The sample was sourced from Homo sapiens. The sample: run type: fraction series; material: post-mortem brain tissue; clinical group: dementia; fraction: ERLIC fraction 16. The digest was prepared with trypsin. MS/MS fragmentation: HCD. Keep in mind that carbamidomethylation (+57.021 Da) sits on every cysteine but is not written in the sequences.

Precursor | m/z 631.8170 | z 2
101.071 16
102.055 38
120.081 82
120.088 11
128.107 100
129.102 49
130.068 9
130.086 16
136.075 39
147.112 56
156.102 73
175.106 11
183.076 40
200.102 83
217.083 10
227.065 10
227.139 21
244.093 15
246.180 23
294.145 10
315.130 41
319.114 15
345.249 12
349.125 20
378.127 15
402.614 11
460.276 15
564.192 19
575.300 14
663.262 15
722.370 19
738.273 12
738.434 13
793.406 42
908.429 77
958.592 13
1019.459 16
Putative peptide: (+42.01)-IAQDAFDDVVK, probability 0.99
PTMs: acetylation on the N-terminus
Chemical formula: C56H87N13O20
Share of listed intensity explained: 73%
Bonds covered: 10 of 10
From protein: Formin-like protein 2 (FMNL2, Q96PY5)
Organism: Homo sapiens
Peak labels: 101.071 is Imm-Q, 120.081 is Imm-F, 128.107 is a1, 129.102 is y1-H2O, 130.086 is y1-NH3, 147.112 is y1, 156.102 is b1, 200.102 is AQ internal, 227.139 is b2, 244.093 is QD internal, 246.180 is y2, 315.130 is AQD internal, 345.249 is y3, 378.127 is FDD internal, 460.276 is y4, 575.300 is y5, 722.370 is y6, 793.406 is y7, 908.429 is y8, 1019.459 is y9-NH3